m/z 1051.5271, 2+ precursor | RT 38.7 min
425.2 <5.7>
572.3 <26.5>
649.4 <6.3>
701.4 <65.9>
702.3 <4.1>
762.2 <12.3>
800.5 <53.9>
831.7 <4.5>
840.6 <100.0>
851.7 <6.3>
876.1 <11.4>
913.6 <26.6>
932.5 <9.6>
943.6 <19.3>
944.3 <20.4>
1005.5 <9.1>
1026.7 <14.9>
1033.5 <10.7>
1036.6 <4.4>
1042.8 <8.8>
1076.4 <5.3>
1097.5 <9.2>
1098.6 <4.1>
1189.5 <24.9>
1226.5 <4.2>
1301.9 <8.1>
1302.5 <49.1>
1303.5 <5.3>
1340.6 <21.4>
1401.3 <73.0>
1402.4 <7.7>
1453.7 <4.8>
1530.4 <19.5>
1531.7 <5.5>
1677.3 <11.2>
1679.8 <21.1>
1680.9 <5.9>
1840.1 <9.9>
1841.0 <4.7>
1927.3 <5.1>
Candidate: SELAPEINEALIVEFYSR plus a sodium ion in place of a proton (+21.982 Da), site not determined
Assignment confidence: 90%
Species: Bacillus subtilis
Annotation:
425.2 <5.7> "y3"
572.3 <26.5> "y4"
649.4 <6.3> "b6"
701.4 <65.9> "y5"
702.3 <4.1> "y5+i"
762.2 <12.3> "b7"
800.5 <53.9> "y6"
831.7 <4.5> "?"
840.6 <100.0> "y14^2"
851.7 <6.3> "?"
876.1 <11.4> "y15^2 or b8"
913.6 <26.6> "y7"
932.5 <9.6> "y16^2"
943.6 <19.3> "?"
944.3 <20.4> "?"
1005.5 <9.1> "b9"
1026.7 <14.9> "y8"
1033.5 <10.7> "?"
1036.6 <4.4> "?"
1042.8 <8.8> "?"
1076.4 <5.3> "b10"
1097.5 <9.2> "y9"
1098.6 <4.1> "y9+i"
1189.5 <24.9> "b11"
1226.5 <4.2> "y10"
1301.9 <8.1> "?"
1302.5 <49.1> "b12"
1303.5 <5.3> "b12+i"
1340.6 <21.4> "y11"
1401.3 <73.0> "b13"
1402.4 <7.7> "b13+i"
1453.7 <4.8> "y12"
1530.4 <19.5> "?"
1531.7 <5.5> "?"
1677.3 <11.2> "?"
1679.8 <21.1> "y14"
1680.9 <5.9> "y14+i"
1840.1 <9.9> "?"
1841.0 <4.7> "?"
1927.3 <5.1> "?"

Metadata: The specimen is from Bacillus subtilis subsp. subtilis. Digest: trypsin. Acquired on LTQ Orbitrap with CID. Expect fragment mass errors of up to 0.5 m/z.